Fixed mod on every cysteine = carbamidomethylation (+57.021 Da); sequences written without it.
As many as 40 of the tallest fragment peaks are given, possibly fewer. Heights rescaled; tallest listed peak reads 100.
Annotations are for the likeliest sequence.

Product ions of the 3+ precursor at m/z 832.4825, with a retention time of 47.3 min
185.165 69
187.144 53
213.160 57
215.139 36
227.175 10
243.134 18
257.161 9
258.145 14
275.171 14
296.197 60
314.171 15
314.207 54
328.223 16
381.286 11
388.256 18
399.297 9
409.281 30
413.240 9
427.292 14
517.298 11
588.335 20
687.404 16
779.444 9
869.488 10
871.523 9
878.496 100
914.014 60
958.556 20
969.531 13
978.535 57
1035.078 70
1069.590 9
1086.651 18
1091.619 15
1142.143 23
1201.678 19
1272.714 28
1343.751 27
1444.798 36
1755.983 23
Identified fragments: 185.165 a(2) | 187.144 internal-TI-CO | 213.160 b(2) | 215.139 internal-TI | 227.175 internal-IL | 243.134 internal-LE | 257.161 y(2)-H2O | 258.145 y(2)-NH3 | 275.171 y(2) | 296.197 b(3)-H2O | 314.171 internal-LEA | 314.207 b(3) | 328.223 internal-TIL | 388.256 y(3) | 399.297 a(4) | 409.281 b(4)-H2O | 413.240 internal-PTLT | 427.292 b(4) | 517.298 y(4) | 588.335 y(5) | 687.404 y(6) | 779.444 y(15)²⁺ | 869.488 y(17)-H2O²⁺ | 871.523 y(8) | 878.496 y(17)²⁺ | 914.014 y(18)²⁺ | 958.556 y(9) | 969.531 y(19)-H2O²⁺ | 978.535 y(19)²⁺ | 1035.078 y(20)²⁺ | 1086.651 y(10) | 1091.619 y(21)²⁺ | 1142.143 y(22)²⁺ | 1201.678 y(11) | 1272.714 y(12) | 1343.751 y(13) | 1444.798 y(14) | 1755.983 y(17)
Likeliest peptide: LVTILEAPTLTAADKSAIVAELQK, probability 99%
Modifications: none
Elemental formula: C112H195N27O36
Theoretical neutral mass: 2494.4258 Da
Precursor error: -0.1 ppm
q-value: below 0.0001
Source protein: ATP synthase subunit 5, mitochondrial (CTHT_0005850, G0RY90)
Location: 83-106
Observed mass: 2494.426 Da

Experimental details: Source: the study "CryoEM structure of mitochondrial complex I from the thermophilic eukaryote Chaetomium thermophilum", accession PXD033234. The sample derives from Thermochaetoides thermophila. The peptides come from proteins digested with trypsin. The instrument was Orbitrap Fusion Lumos, and the fragmentation method was HCD.